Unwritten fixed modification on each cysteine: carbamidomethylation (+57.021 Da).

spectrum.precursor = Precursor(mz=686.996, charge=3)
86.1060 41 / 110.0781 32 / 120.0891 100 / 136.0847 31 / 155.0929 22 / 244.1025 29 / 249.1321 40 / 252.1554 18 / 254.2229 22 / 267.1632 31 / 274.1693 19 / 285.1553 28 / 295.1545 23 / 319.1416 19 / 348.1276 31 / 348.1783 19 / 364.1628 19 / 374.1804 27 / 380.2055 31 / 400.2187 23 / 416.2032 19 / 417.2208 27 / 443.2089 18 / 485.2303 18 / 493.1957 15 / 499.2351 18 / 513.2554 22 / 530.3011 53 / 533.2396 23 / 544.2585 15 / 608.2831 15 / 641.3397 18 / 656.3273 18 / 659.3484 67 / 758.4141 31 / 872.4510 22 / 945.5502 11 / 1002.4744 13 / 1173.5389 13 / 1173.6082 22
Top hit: FFSMELMPGFNVELGNAR [0.90]
Monoisotopic mass: 2057.9703 Da
Observed mass: 2057.966 Da
Stretches of unproven order: S3-M7, P8-F10, G15-R18
Marked peaks:
| m/z | ion |
|---|---|
| 417.2208 | y(4) |
| 530.3011 | y(5) |
| 659.3484 | y(6) |
| 758.4141 | y(7) |
| 872.4510 | y(8) |
| 1173.6082 | y(11) |
| 295.1545 | b(2) |
| 641.3397 | y(6)-H2O |
| 1002.4744 | y(9)-NH3 |
| 364.1628 | b(3)-H2O |
| 285.1553 | internal-LGN |
| 319.1416 | internal-GFN |
| 348.1276 | internal-SME |
| 374.1804 | internal-MEL |

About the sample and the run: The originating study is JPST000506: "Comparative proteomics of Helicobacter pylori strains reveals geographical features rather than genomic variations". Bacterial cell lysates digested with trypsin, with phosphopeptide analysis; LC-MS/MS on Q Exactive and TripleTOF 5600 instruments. Conditions of this sample: organism: Helicobacter pylori. Protease used: trypsin.